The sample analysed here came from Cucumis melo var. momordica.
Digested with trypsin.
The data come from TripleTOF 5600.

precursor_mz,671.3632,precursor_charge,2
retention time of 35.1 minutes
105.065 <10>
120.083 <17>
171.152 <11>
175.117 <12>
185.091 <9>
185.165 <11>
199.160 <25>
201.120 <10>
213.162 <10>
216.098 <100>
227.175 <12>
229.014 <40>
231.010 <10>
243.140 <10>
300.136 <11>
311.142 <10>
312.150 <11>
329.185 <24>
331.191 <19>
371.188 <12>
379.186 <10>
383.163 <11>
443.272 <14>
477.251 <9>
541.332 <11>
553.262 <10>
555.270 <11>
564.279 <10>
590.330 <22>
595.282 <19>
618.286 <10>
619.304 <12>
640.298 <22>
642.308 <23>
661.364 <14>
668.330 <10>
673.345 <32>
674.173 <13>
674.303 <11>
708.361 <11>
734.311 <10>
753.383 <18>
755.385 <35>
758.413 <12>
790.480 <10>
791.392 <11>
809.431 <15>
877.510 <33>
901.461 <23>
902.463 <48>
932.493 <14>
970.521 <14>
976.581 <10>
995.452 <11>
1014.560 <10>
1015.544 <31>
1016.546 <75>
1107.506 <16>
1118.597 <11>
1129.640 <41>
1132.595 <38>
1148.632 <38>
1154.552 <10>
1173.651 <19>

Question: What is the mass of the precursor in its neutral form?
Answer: 1340.712 Da. Working: subtract the proton mass 1.00728 from the m/z, then multiply by 2.

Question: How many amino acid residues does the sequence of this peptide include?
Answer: 12 amino acid residues.

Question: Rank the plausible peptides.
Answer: SQILFLSSAGYR - 0.99

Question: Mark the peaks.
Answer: imm. F at 120.083 | y1+ at 175.117 | b2+ at 216.098 | b3-NH3+ at 312.150 | b3+ at 329.185 | y5+ at 553.262 | y6+ at 640.298 | y7+ at 753.383